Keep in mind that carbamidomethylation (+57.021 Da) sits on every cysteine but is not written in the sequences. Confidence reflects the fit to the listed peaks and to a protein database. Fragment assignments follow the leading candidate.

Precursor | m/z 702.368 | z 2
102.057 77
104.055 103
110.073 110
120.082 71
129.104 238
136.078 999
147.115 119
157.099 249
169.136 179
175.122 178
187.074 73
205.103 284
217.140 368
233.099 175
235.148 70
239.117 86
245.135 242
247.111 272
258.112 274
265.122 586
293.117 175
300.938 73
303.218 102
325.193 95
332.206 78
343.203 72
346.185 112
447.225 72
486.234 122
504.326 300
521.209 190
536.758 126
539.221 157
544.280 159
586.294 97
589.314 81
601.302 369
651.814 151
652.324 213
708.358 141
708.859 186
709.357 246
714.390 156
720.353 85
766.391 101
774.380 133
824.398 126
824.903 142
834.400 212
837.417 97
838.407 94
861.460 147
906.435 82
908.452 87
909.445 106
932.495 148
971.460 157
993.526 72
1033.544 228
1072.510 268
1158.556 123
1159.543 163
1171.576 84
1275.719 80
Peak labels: 102.057 a1 | 120.082 F immonium | 129.104 y1-H2O | 147.115 y1 | 187.074 b2 | 258.112 b3 | 447.225 y5 | 544.280 y6 | 601.302 y7 | 714.390 y8 | 861.460 y9 | 932.495 y10 | 1033.544 y11
Ranked matches:
* EGAITAFIGPN[Deamidated]GAGK [highly likely]
Elemental formula: C62H98N16O21
Theoretical neutral mass: 1402.7092 Da
Explained intensity: 19%
Bond coverage: 10 of 14
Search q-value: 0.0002
Neutral mass: 1402.721 Da
Order not fixed by the main ion series: E1-G2, N11-G14

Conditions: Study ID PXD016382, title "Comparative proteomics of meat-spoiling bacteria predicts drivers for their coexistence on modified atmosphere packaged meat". Conditions of this sample: material: bacterial cells; medium: meat simulation medium; time: exponential growth phase. Digestion: trypsin. Recorded with HCD fragmentation (instrument: Q Exactive HF-X).